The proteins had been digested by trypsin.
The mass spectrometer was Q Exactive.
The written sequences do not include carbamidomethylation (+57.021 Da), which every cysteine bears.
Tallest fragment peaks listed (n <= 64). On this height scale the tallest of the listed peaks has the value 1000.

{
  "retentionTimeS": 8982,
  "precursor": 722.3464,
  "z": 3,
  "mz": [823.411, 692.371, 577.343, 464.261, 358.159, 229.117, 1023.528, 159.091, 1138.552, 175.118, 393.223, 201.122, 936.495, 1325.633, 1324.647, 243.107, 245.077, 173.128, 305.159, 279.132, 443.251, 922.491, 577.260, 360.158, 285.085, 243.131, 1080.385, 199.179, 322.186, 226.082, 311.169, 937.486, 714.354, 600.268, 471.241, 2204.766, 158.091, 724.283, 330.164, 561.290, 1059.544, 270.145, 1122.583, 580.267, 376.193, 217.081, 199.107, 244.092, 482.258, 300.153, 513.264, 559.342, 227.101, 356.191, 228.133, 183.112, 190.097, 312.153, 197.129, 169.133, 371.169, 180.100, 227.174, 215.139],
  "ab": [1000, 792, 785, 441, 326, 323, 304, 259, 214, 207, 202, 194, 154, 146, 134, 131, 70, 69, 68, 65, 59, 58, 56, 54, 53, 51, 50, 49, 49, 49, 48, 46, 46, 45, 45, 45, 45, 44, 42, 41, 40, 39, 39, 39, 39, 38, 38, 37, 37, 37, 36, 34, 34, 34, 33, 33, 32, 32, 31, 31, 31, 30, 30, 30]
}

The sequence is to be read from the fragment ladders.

Charge 3+ and m/z 722.3464 put the neutral mass of the precursor at 2164.017 Da.

y ions: C-terminus first, starting mass water plus a proton (19.018):
y1 175.118: +156.100 = R
y2 322.186: +147.068 = F
y3 393.223: +71.037 = A
y4 464.261: +71.038 = A
y5 577.343: +113.082 = L/I
y6 692.371: +115.028 = D
y7 823.411: +131.040 = M
y8 936.495: +113.084 = L/I
y9 1023.528: +87.033 = S
y10 1138.552: +115.024 = D
Taking the last y ion from MH+ leaves 1026.47 = an unresolved gap

From a start of one proton (1.007), the b ions read from the N-terminal end:
b2 229.117: +228.110 = a gap, perhaps D + L/I, or E + V, or M + P
b3 358.159: +129.042 = E
b4 471.241: +113.082 = L/I

Given the precursor mass, the b ion at 471.241 and the y ion at 1138.552 break bonds that are 556.24 apart: an unresolved gap

Putting the steps together: [228.110 Da]EL[556.24 Da]DSLMDLAAFR. This is not a full sequence. Each L may be isoleucine.

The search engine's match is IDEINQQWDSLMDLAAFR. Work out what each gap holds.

ID weighs 228.111, for the gap of 228.110.
NQQW weighs 556.239, for the gap of 556.24.
The whole peptide comes to 2164.026 Da, against 2164.017 measured.

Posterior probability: 99%
Fragment annotation:
158.09: y1-NH3
159.09: imm. W
175.12: y1
201.12: a2
215.14: EI-CO internal
217.08: DE-CO internal
228.13: IN internal
229.12: b2
243.11: NQ internal
243.13: EI internal
245.08: DE internal
300.15: DLA internal
305.16: y2-NH3
322.19: y2
330.16: a3
356.19: INQ internal
358.16: b3
360.16: LMD internal
371.17: NQQ internal
376.19: y3-NH3
393.22: y3
443.25: a4
464.26: y4
471.24: b4
577.34: y5
692.37: y6
823.41: y7
936.50: y8
1023.53: y9
1138.55: y10